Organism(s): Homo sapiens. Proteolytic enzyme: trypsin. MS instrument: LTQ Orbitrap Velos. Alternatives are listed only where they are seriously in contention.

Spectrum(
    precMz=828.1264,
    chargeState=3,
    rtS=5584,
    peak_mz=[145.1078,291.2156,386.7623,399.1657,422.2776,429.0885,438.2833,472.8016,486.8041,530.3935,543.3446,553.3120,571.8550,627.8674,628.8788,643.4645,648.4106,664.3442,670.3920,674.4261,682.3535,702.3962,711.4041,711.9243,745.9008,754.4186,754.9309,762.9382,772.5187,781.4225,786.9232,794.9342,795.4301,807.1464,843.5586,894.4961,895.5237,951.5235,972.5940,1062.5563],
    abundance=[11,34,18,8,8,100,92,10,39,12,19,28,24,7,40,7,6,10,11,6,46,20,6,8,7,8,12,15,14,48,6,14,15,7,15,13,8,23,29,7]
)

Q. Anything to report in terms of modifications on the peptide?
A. Yes, the peptide carries an iTRAQ 4-plex tag on the N-terminus, an iTRAQ 4-plex tag on K2, oxidation on M10 and an iTRAQ 4-plex tag on K18.

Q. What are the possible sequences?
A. (+144.10)-LK(+144.10)LEAELGNM(+15.99)QGLVEDFK(+144.10), 99%

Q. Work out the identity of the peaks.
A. {"145.1078": "tag ion", "291.2156": "y1+", "386.7623": "b4++", "422.2776": "b5++", "438.2833": "y2+", "486.8041": "b6++", "530.3935": "b2+", "543.3446": "b7++", "553.3120": "y3+", "571.8550": "b8++", "628.8788": "b9++", "664.3442": "y4-H2O+", "682.3535": "y4+", "702.3962": "b10++", "772.5187": "b4+", "781.4225": "y5+", "794.9342": "b12++", "795.4301": "b12++ iso1", "843.5586": "b5+", "894.4961": "y6+", "951.5235": "y7+", "972.5940": "b6+", "1062.5563": "y8-NH3+"}

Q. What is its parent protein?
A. Keratin, type II cytoskeletal 8 (KRT8, P05787), residues 159 to 176.

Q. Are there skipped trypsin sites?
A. It contains 1, located after K2.

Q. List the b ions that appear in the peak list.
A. b2, b4, b5, b6, b7, b8, b9, b10 and b12.